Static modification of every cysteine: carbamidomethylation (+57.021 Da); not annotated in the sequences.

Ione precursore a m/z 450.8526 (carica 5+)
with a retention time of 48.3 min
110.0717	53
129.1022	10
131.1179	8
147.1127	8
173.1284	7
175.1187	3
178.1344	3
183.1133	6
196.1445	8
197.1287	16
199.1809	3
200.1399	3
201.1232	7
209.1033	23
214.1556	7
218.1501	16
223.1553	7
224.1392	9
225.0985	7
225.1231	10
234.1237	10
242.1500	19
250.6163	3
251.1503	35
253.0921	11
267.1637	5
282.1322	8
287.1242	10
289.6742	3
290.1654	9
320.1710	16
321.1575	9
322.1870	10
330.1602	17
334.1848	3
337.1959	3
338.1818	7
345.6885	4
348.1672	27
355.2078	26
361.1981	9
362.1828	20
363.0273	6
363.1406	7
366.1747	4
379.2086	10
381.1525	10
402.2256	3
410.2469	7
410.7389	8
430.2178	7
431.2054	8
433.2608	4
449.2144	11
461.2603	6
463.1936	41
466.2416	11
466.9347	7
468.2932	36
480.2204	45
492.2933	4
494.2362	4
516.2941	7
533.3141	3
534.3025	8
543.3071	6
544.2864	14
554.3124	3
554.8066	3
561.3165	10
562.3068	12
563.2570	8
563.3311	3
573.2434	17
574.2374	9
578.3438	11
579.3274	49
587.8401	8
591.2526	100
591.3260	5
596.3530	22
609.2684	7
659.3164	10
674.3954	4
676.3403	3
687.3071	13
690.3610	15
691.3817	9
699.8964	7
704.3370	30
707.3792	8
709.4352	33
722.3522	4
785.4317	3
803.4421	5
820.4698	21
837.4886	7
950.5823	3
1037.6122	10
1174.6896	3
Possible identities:
  EVHDQLLQLHSIQLQLHAK (secure, 99%)
Chemical formula: C100H164N30O29
Monoisotopic mass: 2249.2280 Da
Intensity explained: 64%
Source protein: Golgi-associated PDZ and coiled-coil motif-containing protein (GOPC, Q9HD26)
Stretches of unproven order: E1-H3, D4-Q5, L7-L9
Ion assignments:
110.0717  imm(H)
129.1022  y1-H2O+
147.1127  y1+
200.1399  y2-H2O+
201.1232  a2+
209.1033  int(HA)
214.1556  int(QL-CO)
218.1501  y2+
223.1553  int(LH-CO)
225.0985  int(HS)
242.1500  int(QL)
251.1503  int(LH)
253.0921  int(HD)
290.1654  y5-NH3++
322.1870  int(LHA)
337.1959  y3-H2O+
338.1818  a3+
348.1672  b3-H2O+
355.2078  y3+
366.1747  b3+
379.2086  int(QLH)
381.1525  int(HDQ)
410.7389  y7-NH3++
463.1936  b4-H2O+
466.2416  int(QLHS)
468.2932  y4+
480.2204  int(VHDQ)
492.2933  int(LQLH)
494.2362  int(HDQL)
579.3274  y5-NH3+
587.8401  y10++
591.2526  b5-H2O+
596.3530  y5+
609.2684  b5+
699.8964  y12-NH3++
704.3370  b6-H2O+
707.3792  b12++
709.4352  y6+
722.3522  b6+
820.4698  y7-NH3+
837.4886  y7+
950.5823  y8+
1037.6122  y9+
1174.6896  y10+

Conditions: Organism(s): Homo sapiens. Proteins were digested with trypsin. The method of fragmentation was HCD.